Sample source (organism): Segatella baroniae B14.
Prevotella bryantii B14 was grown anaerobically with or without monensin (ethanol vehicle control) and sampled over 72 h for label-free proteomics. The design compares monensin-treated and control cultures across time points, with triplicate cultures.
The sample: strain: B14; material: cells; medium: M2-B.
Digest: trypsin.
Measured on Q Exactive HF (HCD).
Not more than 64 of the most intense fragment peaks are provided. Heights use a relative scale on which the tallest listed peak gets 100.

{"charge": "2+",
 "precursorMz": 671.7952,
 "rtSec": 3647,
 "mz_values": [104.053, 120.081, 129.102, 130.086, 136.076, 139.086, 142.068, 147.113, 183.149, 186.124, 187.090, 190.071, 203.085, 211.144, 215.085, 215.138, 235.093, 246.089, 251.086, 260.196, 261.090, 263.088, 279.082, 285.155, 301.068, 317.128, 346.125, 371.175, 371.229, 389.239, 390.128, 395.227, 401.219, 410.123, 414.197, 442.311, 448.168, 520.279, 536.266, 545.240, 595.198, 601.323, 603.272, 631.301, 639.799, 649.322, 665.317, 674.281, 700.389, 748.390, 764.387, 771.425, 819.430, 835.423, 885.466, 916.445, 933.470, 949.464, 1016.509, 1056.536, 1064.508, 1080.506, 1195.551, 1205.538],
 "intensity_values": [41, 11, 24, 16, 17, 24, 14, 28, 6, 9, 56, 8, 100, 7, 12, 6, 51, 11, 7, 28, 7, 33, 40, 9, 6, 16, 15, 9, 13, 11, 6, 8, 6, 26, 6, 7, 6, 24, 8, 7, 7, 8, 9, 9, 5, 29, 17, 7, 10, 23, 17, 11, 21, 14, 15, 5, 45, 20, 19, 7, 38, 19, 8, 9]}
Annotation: 147.113 [y1 +K], 260.196 [y2 +L], 389.239 [y3 +E], 520.279 [y4 +M], 649.322 [y5 +E], 748.390 [y6 +V], 819.430 [y7 +A], 933.470 [y8 +N], 1064.508 [y9 +M], 1195.551 [y10 +M], 279.082 [b2 +M[Oxidation]M], 410.123 [b3 +M], 595.198 [b5 +NA], 129.102 [y1-H2O], 130.086 [y1-NH3], 371.229 [y3-H2O], 916.445 [y8-NH3], 215.085 [b2-CH4SO], 346.125 [b3-CH4SO], 251.086 [a2], 639.799 [parent-CH4SO++], 285.155 [int(NAV)], 317.128 [int(MNA)], 414.197 [int(NAVE)], 448.168 [int(MMNA)], 104.053 [imm. M]
Candidate sequences: {"M[Oxidation]MMNAVEMELK": "90%", "MM[Oxidation]MNAVEMELK": "5%"}
Modified residues: oxidation on M1
Calculated monoisotopic mass: 1341.5801 Da
Precursor mass error: -3.2 ppm
Taxon: Segatella baroniae
Precursor neutral mass: 1341.576 Da
Residues the ladder does not order: none